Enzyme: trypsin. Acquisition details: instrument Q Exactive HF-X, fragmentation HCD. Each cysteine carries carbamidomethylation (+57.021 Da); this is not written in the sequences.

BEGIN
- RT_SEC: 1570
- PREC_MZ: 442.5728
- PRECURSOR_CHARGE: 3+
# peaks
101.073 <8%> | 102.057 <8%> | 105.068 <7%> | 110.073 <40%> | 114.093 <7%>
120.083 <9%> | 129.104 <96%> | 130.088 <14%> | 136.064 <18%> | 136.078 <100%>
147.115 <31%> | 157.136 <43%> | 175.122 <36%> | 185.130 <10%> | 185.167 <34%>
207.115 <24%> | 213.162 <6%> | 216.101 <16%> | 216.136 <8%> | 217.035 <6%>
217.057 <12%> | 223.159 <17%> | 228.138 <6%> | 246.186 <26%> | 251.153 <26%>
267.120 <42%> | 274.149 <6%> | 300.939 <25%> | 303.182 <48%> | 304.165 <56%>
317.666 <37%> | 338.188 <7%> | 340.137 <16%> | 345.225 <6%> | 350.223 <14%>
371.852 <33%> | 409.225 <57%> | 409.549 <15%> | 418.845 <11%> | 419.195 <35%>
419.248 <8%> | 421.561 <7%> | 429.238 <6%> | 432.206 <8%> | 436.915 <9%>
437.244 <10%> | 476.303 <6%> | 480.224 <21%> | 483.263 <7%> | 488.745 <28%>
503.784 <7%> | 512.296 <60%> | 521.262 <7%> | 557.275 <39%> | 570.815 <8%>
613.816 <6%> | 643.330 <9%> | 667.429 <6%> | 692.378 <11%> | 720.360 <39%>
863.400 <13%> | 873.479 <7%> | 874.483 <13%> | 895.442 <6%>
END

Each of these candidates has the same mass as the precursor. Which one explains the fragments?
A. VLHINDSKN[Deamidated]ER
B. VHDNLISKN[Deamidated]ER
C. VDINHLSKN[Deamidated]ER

Option A.

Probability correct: 99%
Fragment matches:
102.057  imm. E
110.073  imm. H
175.122  y1
185.167  a2
213.162  b2
274.149  y4²⁺
304.165  y2
317.666  y5²⁺
350.223  b3
371.852  y9³⁺
409.549  y10³⁺
419.195  y3
432.206  y7²⁺
480.224  y8-NH3²⁺
488.745  y8²⁺
557.275  y9²⁺
613.816  y10²⁺
692.378  b6
863.400  y7